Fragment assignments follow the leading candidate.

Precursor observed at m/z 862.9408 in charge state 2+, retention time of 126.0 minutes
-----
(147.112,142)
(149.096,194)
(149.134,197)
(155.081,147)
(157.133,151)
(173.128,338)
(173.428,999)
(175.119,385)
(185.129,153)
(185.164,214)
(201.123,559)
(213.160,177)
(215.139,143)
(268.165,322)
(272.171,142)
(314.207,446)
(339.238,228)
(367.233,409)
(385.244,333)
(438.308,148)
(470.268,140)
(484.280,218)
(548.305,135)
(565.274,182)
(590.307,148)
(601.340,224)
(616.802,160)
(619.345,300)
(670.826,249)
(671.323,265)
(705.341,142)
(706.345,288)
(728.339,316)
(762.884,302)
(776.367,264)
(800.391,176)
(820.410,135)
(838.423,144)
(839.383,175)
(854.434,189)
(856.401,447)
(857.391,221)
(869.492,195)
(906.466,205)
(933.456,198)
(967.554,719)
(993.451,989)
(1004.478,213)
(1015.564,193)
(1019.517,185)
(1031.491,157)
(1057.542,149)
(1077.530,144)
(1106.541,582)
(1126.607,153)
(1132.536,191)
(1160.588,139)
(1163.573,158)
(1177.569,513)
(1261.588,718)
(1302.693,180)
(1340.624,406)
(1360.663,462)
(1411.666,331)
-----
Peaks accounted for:
157.133	IA-28 internal
173.128	a2
175.119	y1
185.129	IA internal
201.123	b2
314.207	b3
367.233	b4-18
385.244	b4
548.305	b5
565.274	y4
601.340	b6-18
619.345	b6
670.826	y10^2
671.323	y10^2+i
706.345	y11^2
728.339	y5
762.884	y12^2
839.383	y6-17
854.434	precursor-17^2
856.401	y6
869.492	b8
993.451	y7
1106.541	y8
1160.588	b10
1177.569	y9
1340.624	y10
1411.666	y11
Best candidate: SLIAYAIHQYFQDR
Chance of being right: 0.99
Mods: none
Calculated mass: 1723.8682 Da
Precursor error: -0.7 ppm
Bond coverage: 10 of 13
Protein: Asparagine--tRNA ligase (asnS, C0CUR9)
Position in protein: 139-152
Precursor neutral mass: 1723.867 Da
Order taken from the database: S1-L2, F11-D13

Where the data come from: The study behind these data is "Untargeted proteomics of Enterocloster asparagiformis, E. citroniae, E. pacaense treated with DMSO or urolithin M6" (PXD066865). Sample conditions: material: cell lysate; treatment: vehicle (DMSO); time: 4 h. The sample was digested using trypsin. MS instrument: Orbitrap Fusion.